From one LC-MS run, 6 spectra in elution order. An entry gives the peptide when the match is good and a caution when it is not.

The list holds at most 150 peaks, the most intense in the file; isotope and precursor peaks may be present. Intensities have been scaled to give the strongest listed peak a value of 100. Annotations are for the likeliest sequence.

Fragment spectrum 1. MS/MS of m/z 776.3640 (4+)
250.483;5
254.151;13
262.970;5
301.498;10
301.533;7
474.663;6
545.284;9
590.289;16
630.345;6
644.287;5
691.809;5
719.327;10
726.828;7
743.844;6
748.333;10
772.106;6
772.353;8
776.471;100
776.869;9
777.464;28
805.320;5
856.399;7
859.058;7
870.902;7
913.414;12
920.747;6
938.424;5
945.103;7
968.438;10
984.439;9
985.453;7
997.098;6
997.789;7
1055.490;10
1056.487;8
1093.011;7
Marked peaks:
590.289	y6
719.327	y7 +E
856.399	y8 +H
913.414	y9 +G
984.439	y10 +A
1055.490	y11 +A
870.902	y17^2
1093.011	y23^2
920.747	y28^3
997.098	y31^3 +SAA
644.287	b7
254.151	b3-18
772.106	prec-17^4
772.353	prec-17^4 iso1
1056.487	y11 iso1
Plausible peptides:
#1 LSAAADDHHGASATGAK(cam)DDAKAAGHEGEAASR, long shot, 10%
#2 LSAAADDHHGASATGAKDDAK(cam)AAGHEGEAASR, long shot, 10%
#3 LSAAADDHH(cam)GASATGAKDDAKAAGHEGEAASR, long shot, 5%
#4 LSAAADDH(cam)HGASATGAKDDAKAAGHEGEAASR, long shot, 5%
The peaks do not settle the modification site.

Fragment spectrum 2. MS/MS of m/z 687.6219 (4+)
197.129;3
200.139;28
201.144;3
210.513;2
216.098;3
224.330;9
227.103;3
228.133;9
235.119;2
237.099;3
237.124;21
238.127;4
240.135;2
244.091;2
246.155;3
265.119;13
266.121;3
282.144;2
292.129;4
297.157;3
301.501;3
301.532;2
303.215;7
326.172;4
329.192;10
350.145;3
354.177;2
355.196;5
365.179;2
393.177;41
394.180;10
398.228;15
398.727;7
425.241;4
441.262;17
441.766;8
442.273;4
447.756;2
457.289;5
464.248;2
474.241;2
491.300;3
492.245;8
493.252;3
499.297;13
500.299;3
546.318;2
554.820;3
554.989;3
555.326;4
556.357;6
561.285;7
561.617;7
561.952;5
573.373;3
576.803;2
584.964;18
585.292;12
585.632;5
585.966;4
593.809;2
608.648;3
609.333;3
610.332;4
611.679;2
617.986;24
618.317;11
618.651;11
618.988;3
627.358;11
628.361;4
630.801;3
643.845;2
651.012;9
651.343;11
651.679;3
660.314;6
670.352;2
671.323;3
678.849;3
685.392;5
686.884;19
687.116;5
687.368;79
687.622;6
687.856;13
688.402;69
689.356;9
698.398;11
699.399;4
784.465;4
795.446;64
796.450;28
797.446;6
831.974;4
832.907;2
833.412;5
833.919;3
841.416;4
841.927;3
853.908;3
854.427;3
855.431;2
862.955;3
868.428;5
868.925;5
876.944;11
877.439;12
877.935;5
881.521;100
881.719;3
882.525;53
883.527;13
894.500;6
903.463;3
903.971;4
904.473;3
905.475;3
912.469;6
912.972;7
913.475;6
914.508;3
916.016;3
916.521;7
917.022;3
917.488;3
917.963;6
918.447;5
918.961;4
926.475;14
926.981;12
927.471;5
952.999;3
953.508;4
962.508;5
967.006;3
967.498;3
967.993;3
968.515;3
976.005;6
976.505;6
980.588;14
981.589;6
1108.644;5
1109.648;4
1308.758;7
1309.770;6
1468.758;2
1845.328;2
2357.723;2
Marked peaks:
246.155	y2 +AR
442.273	y4 +PV
499.297	y5 +G
627.358	y6 +Q
698.398	y7 +A
795.446	y8 +P
398.228	y8^2
894.500	y9 +V
447.756	y9^2
841.416	b15^2
561.285	b15^3
876.944	b16^2 +A
584.964	b16^3
926.475	b17^2 +V
617.986	b17^3
976.005	b18^2 +V
651.012	b18^3
610.332	y6-17
903.463	y18-17^2
832.907	b15-17^2
868.428	b16-17^2
917.488	b17-18^2
917.963	b17-17^2
967.006	b18-18^2
687.116	prec^4
297.157	int PAQ
354.177	int PAQG
398.727	y8^2 iso1
500.299	y5 iso1
561.617	b15^3 iso1
561.952	b15^3 iso2
618.317	b17^3 iso1
618.651	b17^3 iso2
618.988	b17^3 iso3
628.361	y6 iso1
651.343	b18^3 iso1
651.679	b18^3 iso2
687.368	prec^4 iso1
687.622	prec^4 iso2
699.399	y7 iso1
796.450	y8 iso1
797.446	y8 iso2
833.412	b15-17^2 iso1
833.919	b15-17^2 iso2
868.925	b16-17^2 iso1
877.439	b16^2 iso1
877.935	b16^2 iso2
903.971	y18-17^2 iso1
904.473	y18-17^2 iso2
926.981	b17^2 iso1
976.505	b18^2 iso1
Plausible peptides:
#1 ARRPQGEQDRSSLAEAVVPAQGPVAR with an M+2 precursor, very likely, 90%

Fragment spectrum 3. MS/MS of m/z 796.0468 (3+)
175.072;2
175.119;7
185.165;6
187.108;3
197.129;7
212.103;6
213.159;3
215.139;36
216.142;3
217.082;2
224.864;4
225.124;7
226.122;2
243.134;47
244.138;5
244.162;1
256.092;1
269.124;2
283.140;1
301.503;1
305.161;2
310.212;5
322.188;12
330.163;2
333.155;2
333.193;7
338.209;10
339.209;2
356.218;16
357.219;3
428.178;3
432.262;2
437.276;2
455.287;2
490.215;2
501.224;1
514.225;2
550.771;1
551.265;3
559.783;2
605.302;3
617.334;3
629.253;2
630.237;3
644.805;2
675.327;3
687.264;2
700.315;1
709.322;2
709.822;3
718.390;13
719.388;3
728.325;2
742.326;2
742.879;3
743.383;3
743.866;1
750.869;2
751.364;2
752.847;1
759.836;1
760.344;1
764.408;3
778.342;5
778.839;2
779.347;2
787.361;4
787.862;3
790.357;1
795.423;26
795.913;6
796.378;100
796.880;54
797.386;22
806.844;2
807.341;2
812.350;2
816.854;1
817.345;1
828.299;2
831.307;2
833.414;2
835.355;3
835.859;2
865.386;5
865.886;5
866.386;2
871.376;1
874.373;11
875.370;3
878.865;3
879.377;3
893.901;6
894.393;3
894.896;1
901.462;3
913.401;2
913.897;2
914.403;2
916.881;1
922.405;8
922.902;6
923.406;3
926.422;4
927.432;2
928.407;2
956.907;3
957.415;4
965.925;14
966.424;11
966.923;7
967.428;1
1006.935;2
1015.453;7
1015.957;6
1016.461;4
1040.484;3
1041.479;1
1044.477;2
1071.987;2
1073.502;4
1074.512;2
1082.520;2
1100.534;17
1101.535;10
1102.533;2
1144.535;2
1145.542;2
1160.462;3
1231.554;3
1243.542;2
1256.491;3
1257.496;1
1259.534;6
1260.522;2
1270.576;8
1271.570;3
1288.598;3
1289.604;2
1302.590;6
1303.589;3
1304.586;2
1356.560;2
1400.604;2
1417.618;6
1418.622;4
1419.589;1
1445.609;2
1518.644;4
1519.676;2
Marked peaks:
490.215	y5
675.327	y7 +GK
790.357	y8 +D
1100.534	y11 +GPR
550.771	y11^2
1302.590	y13 +SD
1417.618	y14 +D
709.322	y14^2
1518.644	y15 +T
759.836	y15^2
816.854	y16^2 +N
865.386	y17^2 +P
893.901	y18^2 +G
922.405	y19^2 +G
965.925	y20^2 +S
1015.453	y21^2 +V
1071.987	y22^2 +I
243.134	b2 +EL
356.218	b3 +I
455.287	b4 +V
1082.520	y11-18
1400.604	y14-17
700.315	y14-18^2
913.401	y19-18^2
956.907	y20-18^2
957.415	y20-17^2
1006.935	y21-17^2
225.124	b2-18
338.209	b3-18
437.276	b4-18
215.139	a2
185.165	int IV-28
187.108	int VS
212.103	int PN
213.159	int IV
217.082	int TD
269.124	int GPN
428.178	int PNTD
630.237	int PNTDSD
216.142	a2 iso1
244.138	b2 iso1
339.209	b3-18 iso1
357.219	b3 iso1
709.822	y14^2 iso1
760.344	y15^2 iso1
865.886	y17^2 iso1
866.386	y17^2 iso2
913.897	y19-18^2 iso1
914.403	y19-18^2 iso2
922.902	y19^2 iso1
923.406	y19^2 iso2
966.424	y20^2 iso1
966.923	y20^2 iso2
967.428	y20^2 iso3
1015.957	y21^2 iso1
1016.461	y21^2 iso2
1101.535	y11 iso1
1102.533	y11 iso2
1303.589	y13 iso1
1304.586	y13 iso2
1418.622	y14 iso1
Plausible peptides:
#1 ELIVSGGPNTDSDGPRDGKEADGV with an M+1 precursor, near certain, 99%

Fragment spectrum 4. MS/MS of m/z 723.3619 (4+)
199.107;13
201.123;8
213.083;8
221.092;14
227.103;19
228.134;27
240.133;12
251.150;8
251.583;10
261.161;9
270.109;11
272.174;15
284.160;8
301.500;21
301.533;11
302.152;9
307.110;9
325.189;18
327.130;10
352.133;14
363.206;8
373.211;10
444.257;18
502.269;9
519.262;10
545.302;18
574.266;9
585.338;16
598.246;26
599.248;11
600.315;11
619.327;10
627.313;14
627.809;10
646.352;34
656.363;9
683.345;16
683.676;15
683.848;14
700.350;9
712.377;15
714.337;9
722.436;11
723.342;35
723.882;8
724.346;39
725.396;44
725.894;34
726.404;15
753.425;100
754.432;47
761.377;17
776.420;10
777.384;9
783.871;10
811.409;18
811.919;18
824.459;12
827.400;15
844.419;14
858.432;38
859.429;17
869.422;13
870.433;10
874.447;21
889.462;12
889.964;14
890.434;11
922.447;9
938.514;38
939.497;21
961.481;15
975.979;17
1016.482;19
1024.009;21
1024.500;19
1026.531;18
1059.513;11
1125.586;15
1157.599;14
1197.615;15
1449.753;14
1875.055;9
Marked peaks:
272.174	y2 +PR
444.257	y4 +AT
545.302	y5 +T
646.352	y6 +T
761.377	y7 +D
858.432	y8 +P
221.092	b2 +YG
352.133	b3 +M
859.429	y8 iso1
Plausible peptides:
#1 YGMIFVNLDQRDHQLAEPDTTATPR with an M+2 precursor, likely, 70%
#2 YGMIFVN(deam)LDQRDHQLAEPDTTATPR with an M+1 precursor, long shot, 15%
Either deamidation, or the instrument picked a heavier isotope.

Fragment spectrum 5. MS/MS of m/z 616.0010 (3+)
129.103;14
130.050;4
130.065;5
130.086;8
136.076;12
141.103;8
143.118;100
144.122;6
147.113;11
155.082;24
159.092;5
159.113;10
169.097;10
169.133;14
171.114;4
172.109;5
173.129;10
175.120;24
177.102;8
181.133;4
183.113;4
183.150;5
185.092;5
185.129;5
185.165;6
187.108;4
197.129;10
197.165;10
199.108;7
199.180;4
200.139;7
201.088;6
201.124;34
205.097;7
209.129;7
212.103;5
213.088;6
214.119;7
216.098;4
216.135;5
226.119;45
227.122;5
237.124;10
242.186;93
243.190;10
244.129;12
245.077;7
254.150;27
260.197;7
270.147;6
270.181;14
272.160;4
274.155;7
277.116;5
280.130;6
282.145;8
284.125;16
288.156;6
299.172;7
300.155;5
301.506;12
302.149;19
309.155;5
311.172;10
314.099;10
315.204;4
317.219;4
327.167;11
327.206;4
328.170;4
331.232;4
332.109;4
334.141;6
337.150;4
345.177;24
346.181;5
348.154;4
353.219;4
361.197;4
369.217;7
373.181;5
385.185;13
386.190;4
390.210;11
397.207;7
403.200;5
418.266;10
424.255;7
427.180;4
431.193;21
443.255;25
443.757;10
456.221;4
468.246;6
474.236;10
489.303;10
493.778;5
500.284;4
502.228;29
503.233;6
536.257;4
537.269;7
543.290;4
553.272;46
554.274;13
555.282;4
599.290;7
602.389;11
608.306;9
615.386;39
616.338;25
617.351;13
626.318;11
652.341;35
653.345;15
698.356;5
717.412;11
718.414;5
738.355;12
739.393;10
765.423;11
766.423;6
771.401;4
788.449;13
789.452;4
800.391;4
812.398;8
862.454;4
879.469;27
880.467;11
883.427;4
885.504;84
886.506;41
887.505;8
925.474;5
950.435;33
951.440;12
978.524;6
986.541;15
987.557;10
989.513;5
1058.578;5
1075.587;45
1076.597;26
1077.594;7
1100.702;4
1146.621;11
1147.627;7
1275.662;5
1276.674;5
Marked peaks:
175.120	y1 +R
390.210	y3 +SQ
553.272	y4 +Y
652.341	y5 +V
765.423	y6 +L
879.469	y7 +N
978.524	y8 +V
1075.587	y9 +P
1146.621	y10 +A
1275.662	y11 +E
171.114	b1 +(cam)-L
270.181	b2 +V
424.255	b4 +PG
771.401	b7 +FEA
373.181	y3-17
143.118	a1
242.186	a2
254.150	int VPG
302.149	int PGF
311.172	int PVN
334.141	int GFE
348.154	int FEA
397.207	int EAPV
431.193	int PGFE
502.228	int PGFEA
136.076	immonium Y
144.122	a1 iso1
243.190	a2 iso1
503.233	int PGFEA iso1
554.274	y4 iso1
555.282	y4 iso2
653.345	y5 iso1
766.423	y6 iso1
880.467	y7 iso1
1076.597	y9 iso1
1077.594	y9 iso2
1147.627	y10 iso1
1276.674	y11 iso1
Plausible peptides:
#1 (cam)-LVPGFEAPVNLVYSQR, likely, 70%

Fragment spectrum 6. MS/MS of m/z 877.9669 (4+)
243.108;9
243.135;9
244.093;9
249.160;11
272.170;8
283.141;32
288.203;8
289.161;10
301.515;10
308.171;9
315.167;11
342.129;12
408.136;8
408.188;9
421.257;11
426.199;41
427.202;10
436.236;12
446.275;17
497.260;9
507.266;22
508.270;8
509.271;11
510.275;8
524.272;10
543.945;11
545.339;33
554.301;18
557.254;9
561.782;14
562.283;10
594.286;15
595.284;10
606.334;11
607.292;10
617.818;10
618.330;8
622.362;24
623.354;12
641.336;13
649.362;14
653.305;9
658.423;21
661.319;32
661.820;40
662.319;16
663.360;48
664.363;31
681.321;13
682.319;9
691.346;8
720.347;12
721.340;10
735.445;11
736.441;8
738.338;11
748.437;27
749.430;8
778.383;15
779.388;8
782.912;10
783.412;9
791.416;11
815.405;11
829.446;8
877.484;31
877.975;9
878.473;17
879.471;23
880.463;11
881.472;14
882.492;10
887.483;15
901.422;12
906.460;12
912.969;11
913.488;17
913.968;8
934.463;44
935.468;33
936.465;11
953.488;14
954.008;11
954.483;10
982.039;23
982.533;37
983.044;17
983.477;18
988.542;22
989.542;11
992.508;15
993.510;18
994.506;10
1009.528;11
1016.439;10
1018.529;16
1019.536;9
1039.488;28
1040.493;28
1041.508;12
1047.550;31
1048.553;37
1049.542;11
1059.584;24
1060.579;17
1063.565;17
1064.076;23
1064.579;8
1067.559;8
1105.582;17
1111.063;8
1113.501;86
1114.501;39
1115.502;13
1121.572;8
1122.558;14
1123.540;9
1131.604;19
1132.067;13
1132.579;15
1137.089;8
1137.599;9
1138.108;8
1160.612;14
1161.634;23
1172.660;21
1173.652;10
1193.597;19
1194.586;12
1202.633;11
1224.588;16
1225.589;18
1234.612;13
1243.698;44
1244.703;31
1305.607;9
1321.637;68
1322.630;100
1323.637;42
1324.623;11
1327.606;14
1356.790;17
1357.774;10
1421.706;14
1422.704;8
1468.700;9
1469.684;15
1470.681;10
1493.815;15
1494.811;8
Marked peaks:
446.275	y4
545.339	y5 +V
658.423	y6 +I
887.483	y8 +ND
988.542	y9 +T
1059.584	y10 +A
1172.660	y11 +L
1243.698	y12 +A
622.362	y12^2
1356.790	y13 +I
1493.815	y14 +H
982.039	y20^2
1063.565	y21^2 +Y
1137.089	y22^2 +F
829.446	b7
992.508	b8 +Y
1105.582	b9 +L
1234.612	b10 +E
617.818	b10^2
691.346	b11^2 +F
934.463	b17-18^2
243.108	int GGAG
982.533	y20^2 iso1
989.542	y9 iso1
993.510	b8 iso1
994.506	b8 iso2
1060.579	y10 iso1
1137.599	y22^2 iso1
1138.108	y22^2 iso2
1244.703	y12 iso1
1494.811	y14 iso1
Plausible peptides:
#1 KKSQIDEYLEFYGGAGVQHIALATNDIVATVR with an M+2 precursor, very likely, 90%

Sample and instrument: The sample material stems from Streptomyces peucetius subsp. caesius. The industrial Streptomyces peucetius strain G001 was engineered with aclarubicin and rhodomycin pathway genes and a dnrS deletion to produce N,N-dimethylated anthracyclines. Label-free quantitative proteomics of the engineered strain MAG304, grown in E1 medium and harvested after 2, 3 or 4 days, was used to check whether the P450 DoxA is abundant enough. The protein sample was treated with trypsin for digestion. The fragmentation method was HCD, and the measurements were made on Q Exactive HF.